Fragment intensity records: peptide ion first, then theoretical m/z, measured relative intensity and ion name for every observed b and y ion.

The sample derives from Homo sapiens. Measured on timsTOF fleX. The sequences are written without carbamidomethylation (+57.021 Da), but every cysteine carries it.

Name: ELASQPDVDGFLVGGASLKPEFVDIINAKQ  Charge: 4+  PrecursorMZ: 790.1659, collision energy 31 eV
460.251 449 y4
529.262 171 b5
573.336 526 y5
686.420 284 y6
741.341 455 b7
801.446 213 y7
801.448 230 y14²⁺
840.410 160 b8
865.478 999 y16²⁺
893.989 360 y17²⁺
942.989 325 b19²⁺
1000.065 367 y19²⁺
1012.458 609 b10
1129.571 142 b22²⁺
1159.527 59 b11

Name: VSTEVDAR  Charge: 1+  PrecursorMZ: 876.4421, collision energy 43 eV
246.156 999 y2
361.183 596 y3
417.198 596 b4
460.251 440 y4
516.266 623 b5
631.293 706 b6
690.342 596 y6
702.330 458 b7

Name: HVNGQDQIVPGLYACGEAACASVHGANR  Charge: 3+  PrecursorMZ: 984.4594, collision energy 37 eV
417.220 776 y4
486.227 87 y9²⁺
554.279 349 y5
651.284 882 b6
847.362 999 y16²⁺
892.427 233 b8
955.447 87 b18²⁺
980.941 582 y19²⁺
991.496 233 b9

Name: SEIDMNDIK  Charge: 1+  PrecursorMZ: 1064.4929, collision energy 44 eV
260.197 517 y2
375.224 999 y3
620.307 717 y5
690.276 364 b6
735.334 118 y6
805.303 705 b7
918.387 517 b8

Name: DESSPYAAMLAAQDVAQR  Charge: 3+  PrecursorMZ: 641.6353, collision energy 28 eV
303.178 920 y2
374.215 808 y3
473.283 573 y4
486.267 999 y9²⁺
588.310 629 y5
716.369 786 y6
750.294 898 b7
752.883 876 y14²⁺
787.406 853 y7
821.331 561 b8
839.914 292 y16²⁺
858.443 898 y8
952.372 595 b9
971.527 752 y9
1065.456 786 b10
1136.493 808 b11